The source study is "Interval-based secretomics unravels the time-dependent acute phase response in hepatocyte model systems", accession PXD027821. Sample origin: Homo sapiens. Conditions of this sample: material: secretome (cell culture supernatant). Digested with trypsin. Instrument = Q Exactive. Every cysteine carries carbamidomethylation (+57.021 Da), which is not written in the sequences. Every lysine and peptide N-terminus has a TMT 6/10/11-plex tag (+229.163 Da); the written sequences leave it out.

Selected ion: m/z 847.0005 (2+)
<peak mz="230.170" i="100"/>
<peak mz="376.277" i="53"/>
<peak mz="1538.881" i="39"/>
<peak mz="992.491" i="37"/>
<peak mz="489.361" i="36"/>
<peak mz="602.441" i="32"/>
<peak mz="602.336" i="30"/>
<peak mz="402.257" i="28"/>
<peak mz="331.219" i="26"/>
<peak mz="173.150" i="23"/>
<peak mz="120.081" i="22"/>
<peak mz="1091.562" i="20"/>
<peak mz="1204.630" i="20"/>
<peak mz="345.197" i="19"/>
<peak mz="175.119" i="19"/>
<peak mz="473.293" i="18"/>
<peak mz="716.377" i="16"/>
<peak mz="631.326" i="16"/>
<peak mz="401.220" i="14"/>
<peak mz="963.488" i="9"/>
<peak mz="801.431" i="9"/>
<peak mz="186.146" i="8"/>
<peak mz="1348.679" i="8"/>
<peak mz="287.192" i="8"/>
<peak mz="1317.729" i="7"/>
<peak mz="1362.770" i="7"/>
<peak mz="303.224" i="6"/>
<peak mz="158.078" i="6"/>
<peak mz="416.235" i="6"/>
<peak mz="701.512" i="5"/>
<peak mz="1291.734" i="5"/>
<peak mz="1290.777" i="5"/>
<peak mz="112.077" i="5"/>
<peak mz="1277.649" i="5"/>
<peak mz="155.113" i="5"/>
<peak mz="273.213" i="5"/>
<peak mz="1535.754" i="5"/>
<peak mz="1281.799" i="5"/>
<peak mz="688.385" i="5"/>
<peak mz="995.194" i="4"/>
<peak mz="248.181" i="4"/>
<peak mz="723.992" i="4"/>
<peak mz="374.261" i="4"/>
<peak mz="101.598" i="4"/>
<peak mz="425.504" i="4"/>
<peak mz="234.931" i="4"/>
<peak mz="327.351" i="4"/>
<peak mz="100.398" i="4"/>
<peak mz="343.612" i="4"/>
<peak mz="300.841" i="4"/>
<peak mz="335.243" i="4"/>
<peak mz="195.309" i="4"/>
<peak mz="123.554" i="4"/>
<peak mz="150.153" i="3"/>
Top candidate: TAAENEFVLLK (very strong, 99%)
PTMs: only the fixed ones; Calculated mass: 1691.9864 Da; Mass error: +0.0 ppm; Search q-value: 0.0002; Source protein: Keratin, type II cytoskeletal 71 (KRT71, Q3SY84); Species: Homo sapiens; Observed mass: 1691.986 Da; Stretches of unproven order: E6-F7
Fragment assignments: Imm-F at 120.08; whole tag at 230.17; a1 at 303.22; b1 at 331.22; a2 at 374.26; y1 at 376.28; b2 at 402.26; b3 at 473.29; y2 at 489.36; b4 at 602.34; y3 at 602.44; a5 at 688.39; y4 at 701.51; b5 at 716.38; b7 at 992.49; b8 at 1091.56; b9 at 1204.63; y9 at 1291.73; b10 at 1317.73; y10 at 1362.77